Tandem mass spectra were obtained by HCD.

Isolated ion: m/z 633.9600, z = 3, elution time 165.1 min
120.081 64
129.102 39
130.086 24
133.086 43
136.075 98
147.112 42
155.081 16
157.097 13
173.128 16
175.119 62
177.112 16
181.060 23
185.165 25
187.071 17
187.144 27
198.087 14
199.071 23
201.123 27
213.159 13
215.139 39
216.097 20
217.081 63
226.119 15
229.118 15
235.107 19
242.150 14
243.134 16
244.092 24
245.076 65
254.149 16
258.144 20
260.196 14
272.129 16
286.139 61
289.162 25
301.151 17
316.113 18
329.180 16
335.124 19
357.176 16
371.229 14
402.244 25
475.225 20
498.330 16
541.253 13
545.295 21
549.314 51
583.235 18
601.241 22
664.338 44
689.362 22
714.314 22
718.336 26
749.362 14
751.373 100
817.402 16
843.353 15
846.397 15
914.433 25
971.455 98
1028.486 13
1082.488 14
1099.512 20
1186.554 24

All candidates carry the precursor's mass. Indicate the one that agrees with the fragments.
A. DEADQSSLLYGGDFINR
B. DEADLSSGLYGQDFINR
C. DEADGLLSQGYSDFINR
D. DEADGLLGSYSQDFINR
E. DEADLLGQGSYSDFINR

Candidate C. Matched b and y fragment ions: 7 for A, 7 for B, 13 for C, 9 for D and 10 for E.

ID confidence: confident, 99%
Matched peaks:
- 120.08: imm. F
- 136.08: imm. Y
- 173.13: int LS-28
- 175.12: y1
- 187.07: int AD
- 198.09: int SQ-18
- 201.12: int LS
- 216.10: int SQ
- 217.08: a2
- 244.09: int ADG
- 245.08: b2
- 286.14: int DGL
- 289.16: y2
- 316.11: b3
- 329.18: int LSQ
- 357.18: int ADGL
- 371.23: int GLLS
- 402.24: y3
- 541.25: y9-18^2
- 549.31: y4
- 583.24: b6-18
- 601.24: b6
- 664.34: y5
- 751.37: y6
- 914.43: y7
- 971.46: y8
- 1082.49: y9-17
- 1099.51: y9
- 1186.55: y10